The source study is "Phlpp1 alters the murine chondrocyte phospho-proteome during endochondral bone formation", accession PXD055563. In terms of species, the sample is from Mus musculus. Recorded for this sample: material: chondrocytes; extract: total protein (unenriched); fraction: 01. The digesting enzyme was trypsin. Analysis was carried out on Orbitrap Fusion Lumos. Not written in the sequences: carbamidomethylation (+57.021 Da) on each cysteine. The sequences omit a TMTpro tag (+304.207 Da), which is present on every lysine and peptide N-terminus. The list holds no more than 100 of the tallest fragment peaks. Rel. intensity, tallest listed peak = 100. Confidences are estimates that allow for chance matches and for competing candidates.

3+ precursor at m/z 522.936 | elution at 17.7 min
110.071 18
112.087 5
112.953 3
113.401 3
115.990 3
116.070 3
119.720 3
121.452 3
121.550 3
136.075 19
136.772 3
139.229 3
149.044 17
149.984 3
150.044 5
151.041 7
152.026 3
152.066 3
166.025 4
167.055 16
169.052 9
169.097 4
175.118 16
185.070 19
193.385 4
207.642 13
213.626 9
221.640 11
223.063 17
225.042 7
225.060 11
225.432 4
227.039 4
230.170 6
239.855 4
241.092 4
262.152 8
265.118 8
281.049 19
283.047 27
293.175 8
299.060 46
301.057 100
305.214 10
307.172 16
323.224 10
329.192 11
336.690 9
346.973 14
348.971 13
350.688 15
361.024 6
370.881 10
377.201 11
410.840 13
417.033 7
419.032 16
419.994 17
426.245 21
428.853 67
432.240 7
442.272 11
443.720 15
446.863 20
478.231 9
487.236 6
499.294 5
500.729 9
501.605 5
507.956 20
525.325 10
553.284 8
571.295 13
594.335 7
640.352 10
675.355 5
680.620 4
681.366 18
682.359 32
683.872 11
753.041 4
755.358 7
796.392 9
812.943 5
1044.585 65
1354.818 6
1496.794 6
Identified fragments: 175.118 is y1; 329.192 is y3; 426.245 is y4; 213.626 is y4²⁺; 262.152 is y5²⁺; 594.335 is y6; 681.366 is y7; 796.392 is y8; 442.272 is b1; 221.640 is b1²⁺; 499.294 is b2; 307.172 is b3²⁺; 350.688 is b4²⁺; 443.720 is b6²⁺; 487.236 is b7²⁺; 682.359 is b4-H2O; 377.201 is b5-H2O²⁺; 478.231 is b7-H2O²⁺; 110.071 is immonium H; 112.087 is immonium R-NH3; 305.214 is cleaved tag
Candidate: HGNSADSAPPPGR
Posterior probability: 0.99
Also possible: none found
Modified residues: only the fixed ones
Elemental formula: C59[13C]7H104N20[15N]2O22
Calculated mass: 1565.7871 Da
Intensity explained: 24%
Cleavages seen: 11 of 12
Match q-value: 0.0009
Source protein: NLR family member X1 (Nlrx1, Q3TL44)
Protein positions: 53-65
Neutral mass: 1565.786 Da
Order not shown by the fragments: P11-G12